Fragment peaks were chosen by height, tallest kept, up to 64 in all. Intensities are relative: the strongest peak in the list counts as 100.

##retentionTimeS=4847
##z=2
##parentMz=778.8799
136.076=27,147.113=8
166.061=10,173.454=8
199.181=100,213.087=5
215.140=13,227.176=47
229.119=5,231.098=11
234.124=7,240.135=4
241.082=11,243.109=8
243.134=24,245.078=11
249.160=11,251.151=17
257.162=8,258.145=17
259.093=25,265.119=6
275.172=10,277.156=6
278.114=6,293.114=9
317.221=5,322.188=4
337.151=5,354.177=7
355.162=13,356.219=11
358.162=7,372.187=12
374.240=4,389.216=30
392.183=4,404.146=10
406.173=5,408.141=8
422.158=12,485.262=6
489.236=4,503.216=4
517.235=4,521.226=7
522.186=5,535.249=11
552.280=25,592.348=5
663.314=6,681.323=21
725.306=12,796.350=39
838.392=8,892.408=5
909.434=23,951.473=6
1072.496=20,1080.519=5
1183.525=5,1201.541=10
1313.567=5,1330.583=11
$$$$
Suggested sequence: LLEEYIDEYNQK
Match confidence: high
Other candidates: nothing close
PTMs: none
Elemental formula: C70H105N15O25
Calculated monoisotopic mass: 1555.7406 Da
Measured neutral mass: 1555.745 Da
Matched peaks:
| m/z | ion |
|---|---|
| 199.181 | a2 |
| 227.176 | b2 |
| 796.350 | y6 |
| 389.216 | y3 |
| 136.076 | imm(Y) |
| 552.280 | y4 |
| 259.093 | int EE |
| 243.134 | int LE |
| 909.434 | y7 |
| 681.323 | y5 |
| 1072.496 | y8 |
| 258.145 | y2-NH3 |
| 215.140 | int LE-CO |
| 422.158 | int EEY |
| 372.187 | y3-NH3 |
| 245.078 | int DE |
| 356.219 | b3 |
| 249.160 | int YI-CO |
| 241.082 | int EE-H2O |
| 1330.583 | y10 |
| 231.098 | int EE-CO |
| 535.249 | y4-NH3 |
| 1201.541 | y9 |
| 404.146 | int EEY-H2O |
| 275.172 | y2 |
| 293.114 | int EY |
| 408.141 | int DEY |
| 147.113 | y1 |
| 257.162 | y2-H2O |
| 243.109 | int NQ |
| 521.226 | int EYID |
| 358.162 | int IDE |
| 485.262 | b4 |
| 278.114 | int YN |
| 663.314 | y5-H2O |
| 277.156 | int YI |
| 265.119 | int EY-CO |
| 522.186 | int DEYN |
| 1313.567 | y10-NH3 |
| 892.408 | y7-NH3 |
| 229.119 | int ID |
| 406.173 | int YNQ |
| 1183.525 | y9-H2O |
| 392.183 | int YID |
Probably mixed in: GSATC[Carbamidomethyl]ELIFENC[Carbamidomethyl]R (2+), giving y5 725.306, y6 838.392, y7 951.473, y8 1080.519

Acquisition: The sample derives from Fusobacterium nucleatum subsp. nucleatum ATCC 23726. Sample conditions: strain: ATCC 23726; material: cells; genome: NZ_CP028109.1. Proteins were digested with trypsin. The spectra come from Orbitrap Fusion, and fragmentation was by HCD.